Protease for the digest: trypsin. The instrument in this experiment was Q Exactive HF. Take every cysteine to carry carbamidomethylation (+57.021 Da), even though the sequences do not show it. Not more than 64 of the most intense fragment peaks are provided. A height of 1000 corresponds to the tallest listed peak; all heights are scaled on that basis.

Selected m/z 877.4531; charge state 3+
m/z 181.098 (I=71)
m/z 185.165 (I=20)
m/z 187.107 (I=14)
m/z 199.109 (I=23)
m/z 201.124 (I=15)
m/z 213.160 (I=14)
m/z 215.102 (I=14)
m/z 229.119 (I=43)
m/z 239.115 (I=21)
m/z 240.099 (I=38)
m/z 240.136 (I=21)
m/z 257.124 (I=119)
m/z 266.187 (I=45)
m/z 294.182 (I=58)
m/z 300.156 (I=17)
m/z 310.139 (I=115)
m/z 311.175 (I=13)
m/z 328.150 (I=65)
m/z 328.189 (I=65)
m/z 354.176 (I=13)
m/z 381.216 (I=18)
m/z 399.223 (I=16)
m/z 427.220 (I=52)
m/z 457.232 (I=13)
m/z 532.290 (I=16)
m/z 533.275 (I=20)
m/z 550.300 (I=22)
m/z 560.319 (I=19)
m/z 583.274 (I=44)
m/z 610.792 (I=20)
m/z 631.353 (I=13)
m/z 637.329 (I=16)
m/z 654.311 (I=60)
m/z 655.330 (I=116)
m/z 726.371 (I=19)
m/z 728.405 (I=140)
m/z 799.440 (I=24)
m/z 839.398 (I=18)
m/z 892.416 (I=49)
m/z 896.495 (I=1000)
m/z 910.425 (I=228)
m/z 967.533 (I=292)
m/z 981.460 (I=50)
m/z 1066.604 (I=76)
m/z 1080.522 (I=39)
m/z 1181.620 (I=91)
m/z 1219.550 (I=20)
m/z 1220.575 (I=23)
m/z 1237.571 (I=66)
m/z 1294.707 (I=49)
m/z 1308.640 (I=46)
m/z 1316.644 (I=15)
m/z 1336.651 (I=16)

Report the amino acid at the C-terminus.
Arginine (R)

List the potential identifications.
#1 QQPPVSSDAPTEVLDVAPAPAAASVGR: 99%

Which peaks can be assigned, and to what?
* 896.50 = y10
* 967.53 = y11
* 910.43 = b9
* 728.41 = y8
* 257.12 = b2
* 655.33 = int(PTEVLD)
* 310.14 = int(PTE-18)
* 1181.62 = y13
* 1066.60 = y12
* 181.10 = int(PT-18)
* 1237.57 = b12
* 328.15 = int(PTE)
* 328.19 = int(VLD)
* 294.18 = int(PPV)
* 427.22 = int(PTEV)
* 892.42 = b9-18
* 1294.71 = y14
* 1308.64 = a13
* 583.27 = int(PPVSSD)
* 229.12 = int(EV)
* 240.10 = b2-17
* 799.44 = y9
* 199.11 = int(PT)
* 550.30 = b5
* 239.12 = b2-18
* 240.14 = int(APA)
* 533.28 = b5-17
* 1219.55 = b12-18
* 185.17 = int(VL-28)
* 560.32 = y6
* 839.40 = b8
* 381.22 = int(PPVS)
* 399.22 = int(LDVA)
* 532.29 = b5-18
* 1336.65 = b13
* 637.33 = b6
* 201.12 = int(EV-28)
* 215.10 = int(DV)
* 187.11 = int(VS)
* 213.16 = int(VL)
* 457.23 = int(EVLD)
* 631.35 = y7
* 354.18 = b3

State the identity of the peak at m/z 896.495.
m/z 896.495 is y10: the last 10 residues (PAPAAASVGR), charge 1+.

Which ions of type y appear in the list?
y6, y7, y8, y9, y10, y11, y12, y13 and y14.

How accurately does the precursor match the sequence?
Theory gives m/z 877.4522; the error is then +1.0 ppm.

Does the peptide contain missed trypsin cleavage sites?
No site was missed.